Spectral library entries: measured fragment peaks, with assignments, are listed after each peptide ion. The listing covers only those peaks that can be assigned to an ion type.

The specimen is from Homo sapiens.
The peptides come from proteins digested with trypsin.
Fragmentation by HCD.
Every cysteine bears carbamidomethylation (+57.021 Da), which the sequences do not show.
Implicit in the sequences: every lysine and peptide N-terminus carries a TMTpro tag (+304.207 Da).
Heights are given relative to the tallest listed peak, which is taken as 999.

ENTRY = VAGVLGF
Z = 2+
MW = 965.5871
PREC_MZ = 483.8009
Product m/z|Relative|assignment
120.081|631|imm. F
143.118|23|internal LG-CO
166.086|680|y1
171.113|65|internal LG
185.165|23|internal VL-CO
205.097|16|y2-H2O
213.160|24|internal VL
223.108|330|y2
305.215|80|cleaved tag
336.191|21|y3
376.289|123|a1
404.284|257|b1
475.321|167|b2
504.348|19|a3
532.342|999|b3
603.416|397|a4
631.411|772|b4
716.500|21|a5
744.494|87|b5
801.517|32|b6
Estimated confidence: 0.99

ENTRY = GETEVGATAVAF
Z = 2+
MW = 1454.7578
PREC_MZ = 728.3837
Product m/z|Relative|assignment
143.117|42|internal AV-CO
155.081|57|internal AT-H2O
166.086|70|y1
171.113|61|internal AV
173.092|60|internal AT
212.102|280|internal GAT-H2O
230.113|38|internal GAT
237.123|44|y2
362.234|33|b1
491.279|65|b2
574.315|50|b3-H2O
592.328|105|b3
703.354|65|b4-H2O
721.368|999|b4
820.436|404|b5
859.448|47|b6-H2O
877.458|221|b6
948.495|149|b7
1031.535|86|b8-H2O
1049.547|74|b8
1102.569|62|b9-H2O
Estimated confidence: 0.99

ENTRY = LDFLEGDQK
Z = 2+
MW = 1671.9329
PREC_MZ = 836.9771
Product m/z|Relative|assignment
120.081|148|imm. F
305.217|575|cleaved tag
390.307|259|a1
418.301|547|b1
451.322|640|y1
533.328|999|b2
562.353|219|y2-NH3
579.382|664|y2
652.403|184|a3
680.397|597|b3
694.410|128|y3
751.430|539|y4
765.486|128|a4
793.480|448|b4
880.472|335|y5
922.522|478|b5
993.556|191|y6
1094.572|535|b7
1140.622|235|y7
1222.629|175|b8
1255.651|202|y8
Estimated confidence: 0.99

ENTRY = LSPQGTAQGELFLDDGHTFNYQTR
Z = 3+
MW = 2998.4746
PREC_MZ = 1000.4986
Product m/z|Relative|assignment
110.071|330|imm. H
120.081|263|imm. F
175.119|522|y1
200.102|113|internal AQ
226.118|165|internal PQ
305.216|135|cleaved tag
315.130|157|internal QGE
390.304|119|a1
404.225|142|y3
418.300|515|b1
487.321|108|b2-H2O
505.331|999|b2
567.289|169|y4
681.330|235|y5
730.442|474|b4
787.463|290|b5
828.398|450|y6
870.499|113|b6-H2O
888.511|410|b6
929.445|677|y7
959.549|457|b7
1066.505|160|y8
1087.611|154|b8
1123.525|794|y9
1238.550|399|y10
1273.672|199|b10
1353.579|547|y11
1466.660|459|y12
1613.725|258|y13
1726.807|103|y14
1727.817|121|y14 13C
1912.880|113|y16
Estimated confidence: 0.99